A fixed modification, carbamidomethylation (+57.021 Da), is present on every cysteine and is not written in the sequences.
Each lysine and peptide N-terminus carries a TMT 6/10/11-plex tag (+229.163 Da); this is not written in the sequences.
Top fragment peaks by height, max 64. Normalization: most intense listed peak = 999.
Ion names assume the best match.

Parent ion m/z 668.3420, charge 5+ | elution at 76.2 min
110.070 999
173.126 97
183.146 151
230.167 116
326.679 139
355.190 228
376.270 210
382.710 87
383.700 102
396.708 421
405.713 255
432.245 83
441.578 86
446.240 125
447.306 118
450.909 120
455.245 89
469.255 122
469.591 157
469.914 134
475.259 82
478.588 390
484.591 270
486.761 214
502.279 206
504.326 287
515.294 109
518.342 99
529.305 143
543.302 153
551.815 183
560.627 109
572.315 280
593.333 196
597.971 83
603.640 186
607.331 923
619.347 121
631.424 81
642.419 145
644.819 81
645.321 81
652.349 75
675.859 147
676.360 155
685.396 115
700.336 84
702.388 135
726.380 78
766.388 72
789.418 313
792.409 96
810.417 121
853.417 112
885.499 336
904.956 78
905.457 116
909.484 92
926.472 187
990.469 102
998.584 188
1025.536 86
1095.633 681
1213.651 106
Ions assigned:
* 376.270 = y1
* 447.306 = y2
* 504.326 = y3
* 619.347 = y4
* 766.388 = y5
* 383.700 = y5^2
* 853.417 = y6
* 990.469 = y7
* 644.819 = y10^2
* 486.761 = b6^2
* 543.302 = b7^2
* 1213.651 = b8
* 607.331 = b8^2
* 675.859 = b9^2
* 450.909 = b9^3
* 726.380 = b10^2
* 484.591 = b10^3
* 560.627 = b12^3
* 904.956 = b13^2
* 603.640 = b13^3
* 702.388 = y5-CH4SO
* 789.418 = y6-CH4SO
* 926.472 = y7-CH4SO
* 1025.536 = y8-CH4SO
* 700.336 = y11-NH3^2
* 110.070 = imm H
* 230.167 = whole tag
* 645.321 = y10^2 isotope
* 676.360 = b9^2 isotope
* 905.457 = b13^2 isotope
Ranking:
  TRELENLQHTVEELQAQVHSM(+15.99)DGAK (99%)
Elemental formula: C135[13C]8H235N39[15N]2O48S | Theoretical neutral mass: 3336.7138 Da | Precursor error: -12.0 ppm | Backbone bonds with an ion: 15 of 24 | Protein match: GRIP1-associated protein 1 (Gripap1, Q8VD04) | Protein positions: 463-487 | Neutral mass: 3336.674 Da

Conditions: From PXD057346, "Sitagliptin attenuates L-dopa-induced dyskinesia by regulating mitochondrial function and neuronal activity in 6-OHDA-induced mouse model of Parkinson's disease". The sample analysed here came from Mus musculus. Proteins were digested with trypsin. Setup: Orbitrap Exploris 240, HCD.